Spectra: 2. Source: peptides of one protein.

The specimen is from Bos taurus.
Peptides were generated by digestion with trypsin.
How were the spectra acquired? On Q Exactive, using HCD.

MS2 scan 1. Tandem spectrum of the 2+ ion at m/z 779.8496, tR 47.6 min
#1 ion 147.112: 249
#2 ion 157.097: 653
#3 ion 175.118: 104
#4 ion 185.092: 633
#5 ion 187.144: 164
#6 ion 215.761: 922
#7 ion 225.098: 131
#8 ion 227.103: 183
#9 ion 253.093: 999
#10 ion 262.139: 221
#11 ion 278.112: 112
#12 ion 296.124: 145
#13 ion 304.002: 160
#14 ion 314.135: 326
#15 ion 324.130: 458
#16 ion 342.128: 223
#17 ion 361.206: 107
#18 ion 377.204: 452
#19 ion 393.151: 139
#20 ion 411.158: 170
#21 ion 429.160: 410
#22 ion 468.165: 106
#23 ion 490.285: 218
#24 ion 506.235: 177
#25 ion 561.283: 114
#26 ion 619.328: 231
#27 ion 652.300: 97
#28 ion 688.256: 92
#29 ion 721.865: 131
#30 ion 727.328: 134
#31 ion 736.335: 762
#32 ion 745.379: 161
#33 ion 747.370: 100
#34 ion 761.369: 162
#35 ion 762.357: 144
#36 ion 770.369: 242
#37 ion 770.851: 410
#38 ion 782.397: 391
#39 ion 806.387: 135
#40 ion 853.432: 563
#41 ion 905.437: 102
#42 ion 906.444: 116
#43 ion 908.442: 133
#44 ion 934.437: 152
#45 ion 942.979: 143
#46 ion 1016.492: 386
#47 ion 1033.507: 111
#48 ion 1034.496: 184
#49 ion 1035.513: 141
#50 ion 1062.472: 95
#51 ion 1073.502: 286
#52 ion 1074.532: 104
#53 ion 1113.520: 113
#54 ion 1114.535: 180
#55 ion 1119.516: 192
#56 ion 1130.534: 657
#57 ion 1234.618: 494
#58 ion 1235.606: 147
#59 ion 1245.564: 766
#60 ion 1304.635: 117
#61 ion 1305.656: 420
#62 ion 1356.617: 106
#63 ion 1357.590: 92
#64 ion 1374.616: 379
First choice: SPEDGGYAYEITEK (0.99)
Marked peaks: 147.112 -> y1, 377.204 -> y3, 490.285 -> y4, 619.328 -> y5, 782.397 -> y6, 853.432 -> y7, 1016.492 -> y8, 1073.502 -> y9, 1130.534 -> y10, 1245.564 -> y11, 1374.616 -> y12, 736.335 -> y13^2, 185.092 -> b2, 314.135 -> b3, 429.160 -> b4, 1113.520 -> y10-17, 1356.617 -> y12-18, 1357.590 -> y12-17, 727.328 -> y13-18^2, 296.124 -> b3-18, 411.158 -> b4-18, 468.165 -> b5-18, 688.256 -> b7-18, 157.097 -> a2, 770.851 -> precursor-18^2, 227.103 -> int PE, 278.112 -> int GGY, 342.128 -> int PED

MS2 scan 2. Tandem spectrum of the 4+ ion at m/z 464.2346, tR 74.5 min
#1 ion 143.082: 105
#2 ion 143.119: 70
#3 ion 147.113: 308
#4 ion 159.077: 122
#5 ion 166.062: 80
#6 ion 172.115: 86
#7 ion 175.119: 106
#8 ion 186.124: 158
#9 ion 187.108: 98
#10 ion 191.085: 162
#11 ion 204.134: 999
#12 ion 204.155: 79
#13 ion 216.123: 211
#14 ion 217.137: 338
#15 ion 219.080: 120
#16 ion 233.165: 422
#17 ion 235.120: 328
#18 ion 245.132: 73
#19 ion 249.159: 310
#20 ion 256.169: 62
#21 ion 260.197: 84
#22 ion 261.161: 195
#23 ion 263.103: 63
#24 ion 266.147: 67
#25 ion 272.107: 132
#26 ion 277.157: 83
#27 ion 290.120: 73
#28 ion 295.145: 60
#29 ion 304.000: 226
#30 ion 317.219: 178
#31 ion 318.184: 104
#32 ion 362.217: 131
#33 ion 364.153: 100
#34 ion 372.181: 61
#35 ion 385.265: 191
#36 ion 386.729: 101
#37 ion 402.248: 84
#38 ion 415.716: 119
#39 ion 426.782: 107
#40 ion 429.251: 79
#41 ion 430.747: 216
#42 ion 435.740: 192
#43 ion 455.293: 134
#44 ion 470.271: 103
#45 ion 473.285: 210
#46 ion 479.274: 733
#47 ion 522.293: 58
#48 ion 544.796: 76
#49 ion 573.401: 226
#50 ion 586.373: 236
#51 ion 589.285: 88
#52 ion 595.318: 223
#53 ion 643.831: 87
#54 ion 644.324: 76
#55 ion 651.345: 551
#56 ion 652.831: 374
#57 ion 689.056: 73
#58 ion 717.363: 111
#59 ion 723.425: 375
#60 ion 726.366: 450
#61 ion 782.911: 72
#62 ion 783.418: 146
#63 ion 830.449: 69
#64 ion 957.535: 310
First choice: ASMLFDTMPHHLALNR (0.99)
Marked peaks: 175.119 -> y1, 402.248 -> y3, 473.285 -> y4, 586.373 -> y5, 723.425 -> y6, 362.217 -> y6^2, 430.747 -> y7^2, 957.535 -> y8, 479.274 -> y8^2, 544.796 -> y9^2, 595.318 -> y10^2, 652.831 -> y11^2, 726.366 -> y12^2, 782.911 -> y13^2, 159.077 -> b2, 290.120 -> b3, 643.831 -> y11-18^2, 644.324 -> y11-17^2, 717.363 -> y12-18^2, 272.107 -> b3-18, 364.153 -> int FDT, 372.181 -> int PHH

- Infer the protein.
  Microtubule associated protein 1B (MAP1B, A0A3Q1MTY6).